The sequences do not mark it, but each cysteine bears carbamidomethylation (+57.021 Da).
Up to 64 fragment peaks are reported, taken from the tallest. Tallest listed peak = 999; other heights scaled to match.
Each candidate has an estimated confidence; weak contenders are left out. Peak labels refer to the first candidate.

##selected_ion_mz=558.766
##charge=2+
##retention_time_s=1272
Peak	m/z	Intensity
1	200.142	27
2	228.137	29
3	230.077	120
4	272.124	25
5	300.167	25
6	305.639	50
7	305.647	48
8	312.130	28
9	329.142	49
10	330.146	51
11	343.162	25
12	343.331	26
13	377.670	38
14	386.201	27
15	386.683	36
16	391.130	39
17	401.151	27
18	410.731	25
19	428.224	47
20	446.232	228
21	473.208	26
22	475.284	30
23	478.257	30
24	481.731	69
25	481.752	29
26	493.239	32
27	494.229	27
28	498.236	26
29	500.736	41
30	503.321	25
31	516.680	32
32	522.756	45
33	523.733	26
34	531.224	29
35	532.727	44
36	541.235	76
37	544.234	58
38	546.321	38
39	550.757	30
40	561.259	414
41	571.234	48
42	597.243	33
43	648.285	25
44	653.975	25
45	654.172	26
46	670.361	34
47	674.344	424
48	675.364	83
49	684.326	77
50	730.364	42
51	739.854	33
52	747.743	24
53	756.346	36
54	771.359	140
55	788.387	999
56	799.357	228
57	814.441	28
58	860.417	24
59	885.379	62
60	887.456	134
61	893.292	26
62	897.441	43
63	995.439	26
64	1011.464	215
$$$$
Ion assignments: 446.23 (y4); 561.26 (y5 +D); 674.34 (y6 +I); 788.39 (y7 +N); 887.46 (y8 +V); 230.08 (b2 +DN); 329.14 (b3 +V); 300.17 (y3-17); 428.22 (y4-18); 544.23 (y5-17); 771.36 (y7-17); 272.12 (int. EAA); 343.16 (int. NID)
First choice: DNVNIDEAAR 99%
Mods: none | Elemental formula: C44H73N15O19 | Theoretical neutral mass: 1115.5207 Da | Intensity explained: 54% | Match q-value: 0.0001 | Taxon: Bos taurus | Precursor neutral mass: 1115.517 Da | Residues the ladder does not order: D1-N2, E7-R10

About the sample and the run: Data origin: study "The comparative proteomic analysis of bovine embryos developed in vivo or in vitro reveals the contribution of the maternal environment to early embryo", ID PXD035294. Derived from Bos taurus. The proteins underwent trypsin digestion. Data were collected on timsTOF.